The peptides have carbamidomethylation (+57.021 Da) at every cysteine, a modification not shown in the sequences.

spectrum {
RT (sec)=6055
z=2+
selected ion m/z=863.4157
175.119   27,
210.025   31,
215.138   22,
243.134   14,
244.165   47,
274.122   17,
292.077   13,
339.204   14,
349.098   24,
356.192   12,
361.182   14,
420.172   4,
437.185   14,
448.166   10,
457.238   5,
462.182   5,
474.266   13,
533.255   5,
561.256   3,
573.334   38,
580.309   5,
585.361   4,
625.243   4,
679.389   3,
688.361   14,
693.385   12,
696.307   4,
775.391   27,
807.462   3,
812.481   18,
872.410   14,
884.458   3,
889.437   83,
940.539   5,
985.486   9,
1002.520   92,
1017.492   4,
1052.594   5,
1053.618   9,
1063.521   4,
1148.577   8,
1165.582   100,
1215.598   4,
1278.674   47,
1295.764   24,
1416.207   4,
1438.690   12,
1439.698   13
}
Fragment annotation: 175.119 = y1, 361.182 = y3, 474.266 = y4, 573.334 = y5, 688.361 = y6, 775.391 = y7, 889.437 = y8, 1002.520 = y9, 1165.582 = y10, 1278.674 = y11, 1438.690 = y12, 448.166 = b4, 561.256 = b5, 457.238 = y4-NH3, 872.410 = y8-NH3, 985.486 = y9-NH3, 420.172 = a4, 533.255 = a5, 274.122 = int CL, 292.077 = int MC, 349.098 = int GMC, 437.185 = int CLY, 462.182 = int GMCL, 1439.698 = y12 13C
First choice: VGMCLYLNSDVLGER
Assignment confidence: very strong, 99%
PTMs: only the fixed ones; Formula: C73H120N20O24S2; Calculated mass: 1724.8226 Da; Share of listed intensity explained: 70%; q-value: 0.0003; Source protein: Complement C1q subcomponent subunit C (C1QC, B5X3K9); Residues: 169-183; Taxon: Salmo salar; Measured neutral mass: 1724.817 Da; Stretches of unproven order: V1-M3, G13-E14

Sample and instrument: The origin of the sample is Salmo salar. The sample: material: blood plasma. Cleaved with trypsin. Instrument = Q Exactive.